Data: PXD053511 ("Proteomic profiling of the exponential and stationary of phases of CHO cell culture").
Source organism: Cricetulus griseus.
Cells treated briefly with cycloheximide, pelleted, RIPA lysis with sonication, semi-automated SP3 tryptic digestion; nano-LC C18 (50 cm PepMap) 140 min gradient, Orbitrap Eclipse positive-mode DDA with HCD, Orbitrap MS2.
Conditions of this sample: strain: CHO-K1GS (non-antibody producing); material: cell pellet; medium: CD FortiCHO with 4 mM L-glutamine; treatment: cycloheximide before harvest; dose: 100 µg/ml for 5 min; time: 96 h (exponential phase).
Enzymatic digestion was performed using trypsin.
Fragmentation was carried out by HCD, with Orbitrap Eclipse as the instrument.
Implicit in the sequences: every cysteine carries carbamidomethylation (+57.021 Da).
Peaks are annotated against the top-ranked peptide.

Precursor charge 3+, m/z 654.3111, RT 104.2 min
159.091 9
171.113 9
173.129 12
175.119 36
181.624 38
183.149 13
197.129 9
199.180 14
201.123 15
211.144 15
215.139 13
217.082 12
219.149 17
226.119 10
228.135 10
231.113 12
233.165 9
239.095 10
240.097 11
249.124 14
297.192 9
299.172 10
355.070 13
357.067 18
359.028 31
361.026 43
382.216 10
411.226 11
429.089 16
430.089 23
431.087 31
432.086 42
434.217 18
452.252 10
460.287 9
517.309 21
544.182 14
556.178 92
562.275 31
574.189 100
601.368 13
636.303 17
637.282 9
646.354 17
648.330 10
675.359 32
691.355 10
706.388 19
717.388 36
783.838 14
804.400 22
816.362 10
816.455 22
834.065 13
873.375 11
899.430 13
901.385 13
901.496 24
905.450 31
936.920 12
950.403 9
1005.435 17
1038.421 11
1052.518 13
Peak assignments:
175.119: y1
675.359: y5
562.275: y4
905.450: y7
804.400: y6
434.217: y3
219.149: a2
1052.518: y8
Putative peptide: VFDESLSMFTELQQMR
Posterior probability: 0.90
Modified residues: none
Elemental formula: C85H133N21O28S2
Precursor error: +2.3 ppm
Matched intensity: 16%
Neutral mass: 1959.911 Da
Order taken from the database: V1-M8, Q14-M15